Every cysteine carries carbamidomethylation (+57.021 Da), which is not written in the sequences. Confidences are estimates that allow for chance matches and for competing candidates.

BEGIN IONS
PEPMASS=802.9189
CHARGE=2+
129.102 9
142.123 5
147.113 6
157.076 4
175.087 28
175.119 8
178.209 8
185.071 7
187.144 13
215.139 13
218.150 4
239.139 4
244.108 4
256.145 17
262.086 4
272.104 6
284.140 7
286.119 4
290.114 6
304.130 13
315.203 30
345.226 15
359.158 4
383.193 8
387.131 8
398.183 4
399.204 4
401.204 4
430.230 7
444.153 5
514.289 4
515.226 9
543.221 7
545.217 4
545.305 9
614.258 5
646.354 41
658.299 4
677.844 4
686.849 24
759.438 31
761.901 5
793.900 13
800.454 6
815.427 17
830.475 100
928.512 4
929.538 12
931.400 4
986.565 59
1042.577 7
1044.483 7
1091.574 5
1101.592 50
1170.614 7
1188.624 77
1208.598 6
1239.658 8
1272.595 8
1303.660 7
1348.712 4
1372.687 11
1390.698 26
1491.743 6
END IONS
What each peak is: 175.119 is y1; 187.144 is a2; 215.139 is b2; 272.104 is internal W(+15.99)S-H2O; 286.119 is internal TW(+15.99)-H2O; 290.114 is internal W(+15.99)S; 304.130 is internal TW(+15.99); 345.226 is y3; 359.158 is internal SDGV; 399.204 is b3-H2O; 545.305 is y5; 646.354 is y6; 686.849 is y13-H2O²⁺; 759.438 is y7; 830.475 is y8; 929.538 is y9; 986.565 is y10; 1101.592 is y11; 1170.614 is y12-H2O; 1188.624 is y12; 1372.687 is y13-H2O; 1390.698 is y13; 1491.743 is y14
Top candidate: ITW(+15.99)SDGVAITAEGIR, probability 0.99
PTMs: oxidation on W3
Formula: C70H113N19O24
Theoretical neutral mass: 1603.8206 Da
Error: +1.7 ppm
Share of listed intensity explained: 63%

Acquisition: The sample originates from Borreliella burgdorferi. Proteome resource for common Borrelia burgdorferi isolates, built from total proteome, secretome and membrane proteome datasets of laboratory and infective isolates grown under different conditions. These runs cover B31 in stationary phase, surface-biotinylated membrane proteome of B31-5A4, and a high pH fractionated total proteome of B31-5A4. Recorded for this sample: run type: fraction series; strain: B31-5A4; extract: total proteome, high pH reversed-phase fractionation; fraction: fraction 3.